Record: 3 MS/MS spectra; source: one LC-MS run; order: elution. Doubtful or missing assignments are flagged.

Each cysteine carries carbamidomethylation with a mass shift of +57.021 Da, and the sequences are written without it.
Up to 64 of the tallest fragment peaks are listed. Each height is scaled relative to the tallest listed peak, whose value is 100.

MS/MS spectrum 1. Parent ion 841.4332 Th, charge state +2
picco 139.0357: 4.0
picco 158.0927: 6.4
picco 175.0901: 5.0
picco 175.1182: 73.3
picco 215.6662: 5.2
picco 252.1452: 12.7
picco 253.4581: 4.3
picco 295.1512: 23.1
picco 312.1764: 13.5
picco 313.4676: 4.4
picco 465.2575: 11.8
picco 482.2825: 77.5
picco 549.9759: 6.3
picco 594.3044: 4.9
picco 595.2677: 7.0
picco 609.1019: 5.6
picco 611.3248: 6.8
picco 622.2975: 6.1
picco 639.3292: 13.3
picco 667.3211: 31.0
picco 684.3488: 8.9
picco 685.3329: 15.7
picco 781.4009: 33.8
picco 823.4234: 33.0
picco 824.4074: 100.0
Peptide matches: unassigned

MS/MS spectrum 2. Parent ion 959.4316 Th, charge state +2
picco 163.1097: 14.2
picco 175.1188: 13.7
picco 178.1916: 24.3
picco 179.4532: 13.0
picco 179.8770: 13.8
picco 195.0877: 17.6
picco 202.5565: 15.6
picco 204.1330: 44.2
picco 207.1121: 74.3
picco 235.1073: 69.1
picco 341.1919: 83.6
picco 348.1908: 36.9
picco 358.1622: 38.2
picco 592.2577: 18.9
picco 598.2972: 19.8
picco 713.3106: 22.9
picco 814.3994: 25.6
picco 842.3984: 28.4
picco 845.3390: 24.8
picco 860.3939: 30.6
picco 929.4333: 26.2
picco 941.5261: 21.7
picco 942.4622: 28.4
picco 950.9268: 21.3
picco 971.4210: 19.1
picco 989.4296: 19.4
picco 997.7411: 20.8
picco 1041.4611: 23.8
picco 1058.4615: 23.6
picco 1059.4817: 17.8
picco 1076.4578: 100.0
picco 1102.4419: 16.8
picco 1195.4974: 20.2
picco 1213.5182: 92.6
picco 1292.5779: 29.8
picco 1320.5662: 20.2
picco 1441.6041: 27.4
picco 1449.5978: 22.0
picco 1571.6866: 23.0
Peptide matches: none found

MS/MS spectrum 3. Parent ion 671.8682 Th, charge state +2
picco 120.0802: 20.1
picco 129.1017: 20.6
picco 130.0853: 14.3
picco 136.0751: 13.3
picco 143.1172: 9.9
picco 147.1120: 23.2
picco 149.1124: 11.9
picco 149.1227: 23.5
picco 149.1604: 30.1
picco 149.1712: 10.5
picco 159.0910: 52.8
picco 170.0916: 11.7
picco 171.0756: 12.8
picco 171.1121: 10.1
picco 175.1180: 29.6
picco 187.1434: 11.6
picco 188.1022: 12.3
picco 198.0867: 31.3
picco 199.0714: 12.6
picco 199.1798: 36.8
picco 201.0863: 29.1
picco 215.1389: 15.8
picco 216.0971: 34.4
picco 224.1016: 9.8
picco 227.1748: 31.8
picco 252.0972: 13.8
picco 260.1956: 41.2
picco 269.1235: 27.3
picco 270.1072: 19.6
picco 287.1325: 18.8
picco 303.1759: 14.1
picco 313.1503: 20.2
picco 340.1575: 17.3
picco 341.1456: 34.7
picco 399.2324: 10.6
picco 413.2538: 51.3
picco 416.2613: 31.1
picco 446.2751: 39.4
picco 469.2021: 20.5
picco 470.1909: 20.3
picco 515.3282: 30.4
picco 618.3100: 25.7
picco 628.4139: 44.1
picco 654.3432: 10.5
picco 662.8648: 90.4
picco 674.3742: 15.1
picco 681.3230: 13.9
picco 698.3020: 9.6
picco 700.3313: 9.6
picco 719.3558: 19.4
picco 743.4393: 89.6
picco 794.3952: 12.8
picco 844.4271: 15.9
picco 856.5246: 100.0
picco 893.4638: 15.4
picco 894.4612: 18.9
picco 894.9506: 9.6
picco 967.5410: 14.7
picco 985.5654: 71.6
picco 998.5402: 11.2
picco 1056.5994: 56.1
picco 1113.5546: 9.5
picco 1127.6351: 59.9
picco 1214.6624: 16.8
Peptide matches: no reliable match

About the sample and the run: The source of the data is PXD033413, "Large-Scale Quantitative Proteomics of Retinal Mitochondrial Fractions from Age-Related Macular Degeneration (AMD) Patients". Organism of origin: Homo sapiens. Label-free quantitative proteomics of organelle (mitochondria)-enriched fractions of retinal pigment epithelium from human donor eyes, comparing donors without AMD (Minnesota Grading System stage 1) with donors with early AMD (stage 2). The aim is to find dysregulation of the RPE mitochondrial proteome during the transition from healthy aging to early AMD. Protein cleavage by trypsin. Analysis was carried out on Orbitrap Fusion Lumos.